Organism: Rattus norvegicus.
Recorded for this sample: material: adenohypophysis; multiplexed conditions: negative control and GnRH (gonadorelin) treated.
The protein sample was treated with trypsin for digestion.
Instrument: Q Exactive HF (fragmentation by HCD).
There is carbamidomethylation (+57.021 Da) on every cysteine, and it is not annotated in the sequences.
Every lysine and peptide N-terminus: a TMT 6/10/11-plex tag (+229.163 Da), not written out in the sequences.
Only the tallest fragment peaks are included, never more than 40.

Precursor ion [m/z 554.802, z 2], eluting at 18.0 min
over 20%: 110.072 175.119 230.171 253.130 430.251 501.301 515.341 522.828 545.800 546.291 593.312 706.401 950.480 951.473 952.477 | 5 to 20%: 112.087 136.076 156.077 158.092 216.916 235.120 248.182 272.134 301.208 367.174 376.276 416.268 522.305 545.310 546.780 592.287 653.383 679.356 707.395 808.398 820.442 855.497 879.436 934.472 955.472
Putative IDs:
1. AEYLNNR (prob. 0.99)
Molecular formula: C45[13C]4H78N13[15N]O15
Calculated mass: 1107.5876 Da
Intensity explained: 39%
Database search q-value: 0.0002
Source protein: Plasminogen (Plg, Q01177)
Protein positions: 734-740
Protein's organism: Rattus norvegicus
Precursor neutral mass: 1107.589 Da
Order taken from the database: none
Fragment assignments: 230.171: intact tag | 593.312: b3 | 175.119: y1 | 430.251: b2 | 546.291: precursor-17^2+ | 706.401: b4 | 545.800: precursor-18^2+ | 679.356: y5 | 820.442: b5 | 301.208: b1 | 272.134: y2-17 | 112.087: immonium R-17 | 808.398: y6 | 158.092: y1-17 | 136.076: immonium Y